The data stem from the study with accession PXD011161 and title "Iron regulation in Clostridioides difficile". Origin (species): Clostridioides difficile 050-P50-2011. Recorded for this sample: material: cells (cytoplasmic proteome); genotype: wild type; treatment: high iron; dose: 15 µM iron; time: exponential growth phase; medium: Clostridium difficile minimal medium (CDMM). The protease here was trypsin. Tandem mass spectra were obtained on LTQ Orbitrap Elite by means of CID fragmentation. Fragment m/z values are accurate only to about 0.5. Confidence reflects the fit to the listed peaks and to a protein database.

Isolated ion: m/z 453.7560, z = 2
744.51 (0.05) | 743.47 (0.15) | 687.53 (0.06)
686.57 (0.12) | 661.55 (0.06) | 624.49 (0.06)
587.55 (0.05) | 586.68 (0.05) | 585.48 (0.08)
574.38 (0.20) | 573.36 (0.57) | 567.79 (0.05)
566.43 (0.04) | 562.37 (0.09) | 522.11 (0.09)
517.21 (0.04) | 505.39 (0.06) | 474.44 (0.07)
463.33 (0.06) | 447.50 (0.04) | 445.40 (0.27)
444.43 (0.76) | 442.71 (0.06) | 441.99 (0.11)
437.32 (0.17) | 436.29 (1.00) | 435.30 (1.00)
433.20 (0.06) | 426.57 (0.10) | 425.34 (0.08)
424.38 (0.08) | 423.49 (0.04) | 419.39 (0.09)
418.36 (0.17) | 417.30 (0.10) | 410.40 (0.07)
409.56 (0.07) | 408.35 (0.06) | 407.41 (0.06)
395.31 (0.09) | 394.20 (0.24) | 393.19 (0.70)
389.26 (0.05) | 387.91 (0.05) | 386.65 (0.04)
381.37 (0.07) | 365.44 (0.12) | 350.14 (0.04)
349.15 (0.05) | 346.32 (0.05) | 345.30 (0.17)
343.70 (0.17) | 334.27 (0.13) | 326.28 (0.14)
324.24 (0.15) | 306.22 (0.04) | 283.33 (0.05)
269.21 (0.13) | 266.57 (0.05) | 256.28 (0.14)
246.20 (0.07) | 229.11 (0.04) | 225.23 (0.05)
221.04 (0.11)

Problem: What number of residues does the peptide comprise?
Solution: It has 8 residues.

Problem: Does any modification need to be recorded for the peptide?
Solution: None.

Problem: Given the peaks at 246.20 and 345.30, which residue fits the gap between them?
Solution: Spacing 99.10 -> valine (V), residue mass 99.07.

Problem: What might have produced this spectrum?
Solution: YGIEVVAR
Confidence: 99%

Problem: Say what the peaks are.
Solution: y4 (444.43), y5 (573.36), y4 M+1 (445.40), y5 M+1 (574.38), y3 (345.30), y7 (743.47), b3 (334.27), y6 (686.57), b2 (221.04), b5 (562.37), y2 (246.20), b6 (661.55), y6 M+1 (687.53), b4 (463.33), y7 M+1 (744.51), a3 (306.22)

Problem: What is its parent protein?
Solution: N5-carboxyaminoimidazole ribonucleotide mutase (purE, A0AAX3H3A7), residues 26 to 33.

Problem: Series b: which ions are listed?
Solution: b2, b3, b4, b5 and b6.

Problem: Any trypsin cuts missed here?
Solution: None.

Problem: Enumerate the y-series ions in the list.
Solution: y2, y3, y4, y5, y6 and y7.